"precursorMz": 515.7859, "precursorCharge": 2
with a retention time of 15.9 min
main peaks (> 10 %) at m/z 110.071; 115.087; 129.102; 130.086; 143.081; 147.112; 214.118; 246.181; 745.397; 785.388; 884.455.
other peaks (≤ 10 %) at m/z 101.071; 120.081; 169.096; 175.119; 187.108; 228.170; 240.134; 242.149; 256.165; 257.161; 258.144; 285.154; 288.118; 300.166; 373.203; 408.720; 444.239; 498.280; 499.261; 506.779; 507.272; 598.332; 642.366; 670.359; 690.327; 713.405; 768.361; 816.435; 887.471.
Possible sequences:
1. RNNITADVK, confident
Modifications: none; Formula: C42H75N15O15; Theoretical neutral mass: 1029.5567 Da; Backbone bonds with an ion: 5 of 8; Neutral mass: 1029.557 Da; Stretches of unproven order: R1-I4
Fragment matches:
129.102  y1-H2O
130.086  y1-NH3
147.112  y1
228.170  y2-H2O
246.181  y2
258.144  y5-H2O++
288.118  internal-TAD
300.166  b5++
498.280  b4
506.779  precursor-H2O++
507.272  precursor-NH3++
642.366  a6
670.359  b6
768.361  b7-NH3
785.388  b7
884.455  b8

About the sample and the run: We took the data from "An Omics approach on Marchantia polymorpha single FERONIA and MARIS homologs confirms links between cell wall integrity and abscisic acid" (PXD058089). Species sampled: Marchantia polymorpha. Conditions of this sample: run type: fraction series; material: thallus with rhizoids; pooled conditions: Tak-1, Tak-2, Mpfer-1, Mpmri-1; extract: strong cation exchange fractionation; fraction: SCX fraction 8. For digestion, trypsin was used. Precursors were fragmented using HCD; instrument: Q Exactive Plus.